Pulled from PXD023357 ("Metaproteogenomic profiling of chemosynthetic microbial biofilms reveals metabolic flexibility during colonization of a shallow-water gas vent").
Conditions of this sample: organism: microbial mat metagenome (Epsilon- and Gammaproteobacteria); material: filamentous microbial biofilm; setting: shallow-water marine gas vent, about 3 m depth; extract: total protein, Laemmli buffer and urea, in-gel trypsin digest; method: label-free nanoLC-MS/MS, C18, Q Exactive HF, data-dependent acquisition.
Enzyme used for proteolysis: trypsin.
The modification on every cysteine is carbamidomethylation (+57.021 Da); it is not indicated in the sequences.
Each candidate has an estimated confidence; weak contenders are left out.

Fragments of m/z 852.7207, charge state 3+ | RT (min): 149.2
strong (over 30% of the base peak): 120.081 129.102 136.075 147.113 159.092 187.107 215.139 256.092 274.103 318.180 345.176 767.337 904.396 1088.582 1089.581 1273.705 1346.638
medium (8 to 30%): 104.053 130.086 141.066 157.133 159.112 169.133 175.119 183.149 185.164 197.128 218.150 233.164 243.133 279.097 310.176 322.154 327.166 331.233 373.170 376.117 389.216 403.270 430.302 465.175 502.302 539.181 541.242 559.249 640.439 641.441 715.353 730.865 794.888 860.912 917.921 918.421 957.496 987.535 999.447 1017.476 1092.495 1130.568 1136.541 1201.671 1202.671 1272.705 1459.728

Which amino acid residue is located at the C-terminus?
Lysine, written K.

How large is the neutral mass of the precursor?
Computed: 2555.140 Da. Method: (m/z − 1.00728) × 3.

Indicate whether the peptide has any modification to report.
None.

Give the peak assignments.
y6 767.337 | b3 274.103 | b3-18 256.092 | internal-EI-28 215.139 | y7 904.396 | a4 345.176 | y11 1346.638 | imm(W) 159.092 | imm(Y) 136.075 | y1-18 129.102 | y1 147.113 | y16(2+) 999.447 | internal-EI 243.133 | b2-18 141.066 | b4 373.170 | y9 1130.568 | y15(2+) isotope 918.421 | y8 1017.476 | internal-DME 376.117 | y4 541.242 | y12 1459.728 | internal-YDME 539.181 | y15(2+) 917.921 | internal-WYD 465.175 | b5 559.249 | imm(M) 104.053 | y13(2+) 794.888 | y2 310.176 | y1-17 130.086 | internal-YD 279.097 | y17(2+) 1092.495

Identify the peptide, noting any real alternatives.
1. GTDVWYDMEISELLHPECAYK - 99%
Likely co-fragmented peptide: IGFIALTDCAPLVIAK [z=2] - y2 218.150 | b3 318.180 | y3 331.233 | y4 430.302 | b5 502.302 | y6 640.439